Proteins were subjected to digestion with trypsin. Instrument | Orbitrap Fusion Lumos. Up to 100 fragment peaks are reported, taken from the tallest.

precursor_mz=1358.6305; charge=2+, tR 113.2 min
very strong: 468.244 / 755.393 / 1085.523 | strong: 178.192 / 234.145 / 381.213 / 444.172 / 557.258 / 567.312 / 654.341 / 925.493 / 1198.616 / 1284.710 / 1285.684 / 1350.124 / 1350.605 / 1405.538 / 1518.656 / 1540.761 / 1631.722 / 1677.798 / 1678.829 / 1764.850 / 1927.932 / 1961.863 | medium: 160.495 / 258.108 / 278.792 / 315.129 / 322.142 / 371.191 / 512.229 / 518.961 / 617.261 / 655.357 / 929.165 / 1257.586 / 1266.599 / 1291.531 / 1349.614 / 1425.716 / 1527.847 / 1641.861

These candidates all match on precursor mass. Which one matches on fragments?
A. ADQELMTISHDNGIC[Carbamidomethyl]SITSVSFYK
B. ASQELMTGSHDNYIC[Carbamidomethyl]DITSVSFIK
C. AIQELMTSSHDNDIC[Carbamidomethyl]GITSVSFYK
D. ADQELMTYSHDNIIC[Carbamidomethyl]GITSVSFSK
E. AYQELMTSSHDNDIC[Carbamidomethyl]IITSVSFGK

Answer D: ADQELMTYSHDNIIC[Carbamidomethyl]GITSVSFSK.

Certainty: high
Peak labels:
y(4)	468.24
y(10)	1085.52
y(7)	755.39
p-17(2+)	1350.12
b(13)	1518.66
b(14)	1631.72
y(9)	925.49
y(11)	1198.62
y(16)	1764.85
y(2)	234.15
b(4)	444.17
y(6)	654.34
b(5)	557.26
y(5)	567.31
y(3)	381.21
y(14)	1540.76
y(15)	1677.80
y(17)	1927.93
b(17)	1961.86
b(11)	1291.53
y(13)	1425.72
b(3)	315.13
p-18(2+)	1349.61
internal QE	258.11
internal QEL	371.19
internal SFS	322.14